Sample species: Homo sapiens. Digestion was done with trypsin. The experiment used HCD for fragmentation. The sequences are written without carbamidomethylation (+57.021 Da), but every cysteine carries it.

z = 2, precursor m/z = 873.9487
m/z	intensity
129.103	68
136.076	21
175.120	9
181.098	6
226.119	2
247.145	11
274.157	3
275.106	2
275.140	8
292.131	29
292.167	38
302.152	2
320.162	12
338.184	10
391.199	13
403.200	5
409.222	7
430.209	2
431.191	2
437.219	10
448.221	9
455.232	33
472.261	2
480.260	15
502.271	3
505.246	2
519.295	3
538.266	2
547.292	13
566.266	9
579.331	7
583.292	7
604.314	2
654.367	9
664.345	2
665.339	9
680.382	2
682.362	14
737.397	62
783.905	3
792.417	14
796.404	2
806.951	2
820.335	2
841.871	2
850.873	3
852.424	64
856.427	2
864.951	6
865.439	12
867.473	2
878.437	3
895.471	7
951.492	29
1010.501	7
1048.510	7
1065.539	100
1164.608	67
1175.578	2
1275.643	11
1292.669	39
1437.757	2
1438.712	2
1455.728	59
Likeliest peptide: YKYQVNVDGTVAAYR 99%
Mods: none | Chemical formula: C79H119N21O24 | Calculated monoisotopic mass: 1745.8737 Da | Share of listed intensity explained: 82% | Protein: Protein O-glucosyltransferase 3 (POGLUT3, Q7Z4H8) | Measured neutral mass: 1745.883 Da
Peak annotations: 136.08 imm(Y), 175.12 y1, 274.16 b2-H2O, 275.14 b2-NH3, 292.13 YQ internal, 292.17 b2, 338.18 y2, 391.20 YQV internal, 409.22 y3, 437.22 b3-H2O, 455.23 b3, 480.26 y4, 505.25 YQVN internal, 519.30 KYQV internal, 566.27 b4-NH3, 579.33 y5, 583.29 b4, 654.37 a5, 664.35 b5-H2O, 665.34 b5-NH3, 680.38 y6, 682.36 b5, 737.40 y7, 783.91 y14-NH3(2+), 792.42 y14(2+), 796.40 b6, 852.42 y8, 864.95 precursor-H2O(2+), 865.44 precursor-NH3(2+), 867.47 a7, 895.47 b7, 951.49 y9, 1010.50 b8, 1048.51 y10-NH3, 1065.54 y10, 1164.61 y11, 1275.64 y12-NH3, 1292.67 y12, 1438.71 y13-NH3, 1455.73 y13